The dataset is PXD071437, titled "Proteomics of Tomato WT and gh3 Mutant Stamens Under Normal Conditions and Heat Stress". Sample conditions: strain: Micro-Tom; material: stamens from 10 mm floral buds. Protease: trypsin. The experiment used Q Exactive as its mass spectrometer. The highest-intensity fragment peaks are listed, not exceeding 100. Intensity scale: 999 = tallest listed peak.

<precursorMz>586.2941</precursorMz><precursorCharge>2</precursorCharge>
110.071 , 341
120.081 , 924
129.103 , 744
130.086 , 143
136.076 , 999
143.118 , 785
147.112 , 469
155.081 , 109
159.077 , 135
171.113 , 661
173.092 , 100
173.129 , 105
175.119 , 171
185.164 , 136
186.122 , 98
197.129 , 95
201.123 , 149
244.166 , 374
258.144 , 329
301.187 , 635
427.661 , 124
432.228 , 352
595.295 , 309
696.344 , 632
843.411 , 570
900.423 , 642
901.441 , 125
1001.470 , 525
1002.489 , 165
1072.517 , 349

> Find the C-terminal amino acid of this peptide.
Lysine, written K.

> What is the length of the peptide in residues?
It contains 11 residues.

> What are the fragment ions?
y1 +K at 147.11, y2 +P at 244.17, y3 +G at 301.19, y4 +M at 432.23, y5 +Y at 595.30, y6 +T at 696.34, y7 +F at 843.41, y8 +G at 900.42, y9 +T at 1001.47, y10 +A at 1072.52, b2 +VA at 171.11, y1-H2O at 129.10, y1-NH3 at 130.09, a2 at 143.12, int. GP at 155.08, int. TG at 159.08, int. AT at 173.09, imm(F) at 120.08, imm(Y) at 136.08

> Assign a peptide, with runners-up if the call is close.
1. VATGFTYMGPK - 99%

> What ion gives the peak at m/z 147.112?
The ion observed at m/z 147.112 is y1. It represents the last residue (K), charge 1+.

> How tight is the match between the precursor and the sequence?
Theoretical m/z = 586.2944, thus error = -0.6 ppm.

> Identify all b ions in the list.
b2.